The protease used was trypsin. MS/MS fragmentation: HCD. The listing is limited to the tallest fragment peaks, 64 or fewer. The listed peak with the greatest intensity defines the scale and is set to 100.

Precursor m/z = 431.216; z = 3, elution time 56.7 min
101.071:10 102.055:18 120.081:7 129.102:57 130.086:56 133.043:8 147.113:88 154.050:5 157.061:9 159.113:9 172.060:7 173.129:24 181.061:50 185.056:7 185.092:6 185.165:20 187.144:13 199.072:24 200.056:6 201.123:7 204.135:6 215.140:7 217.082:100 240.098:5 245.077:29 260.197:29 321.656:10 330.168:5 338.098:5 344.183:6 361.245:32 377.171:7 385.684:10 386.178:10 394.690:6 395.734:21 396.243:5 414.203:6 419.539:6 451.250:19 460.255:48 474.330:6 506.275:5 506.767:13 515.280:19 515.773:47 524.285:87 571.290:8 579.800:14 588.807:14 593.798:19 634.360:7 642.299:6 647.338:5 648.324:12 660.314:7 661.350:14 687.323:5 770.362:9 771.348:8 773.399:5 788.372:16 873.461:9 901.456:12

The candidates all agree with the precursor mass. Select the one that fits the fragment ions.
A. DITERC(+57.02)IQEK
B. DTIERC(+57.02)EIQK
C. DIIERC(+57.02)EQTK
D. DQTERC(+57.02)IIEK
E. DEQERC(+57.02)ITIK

(E)
Count of matched b and y ions: 3 for A, 4 for B, 2 for C, 2 for D and 10 for E.

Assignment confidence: 99%
Peaks accounted for: immonium Q (101.071), immonium E (102.055), y1-H2O (129.102), y1-NH3 (130.086), immonium C(cam) (133.043), y1 (147.113), int IT-CO (187.144), int IT (215.140), a2 (217.082), b2 (245.077), y2 (260.197), y3 (361.245), y6++ (395.734), y7-H2O++ (451.250), y7++ (460.255), y4 (474.330), y8-H2O++ (515.280), y8-NH3++ (515.773), y8++ (524.285), y9-H2O++ (579.800), y9++ (588.807), y5 (634.360)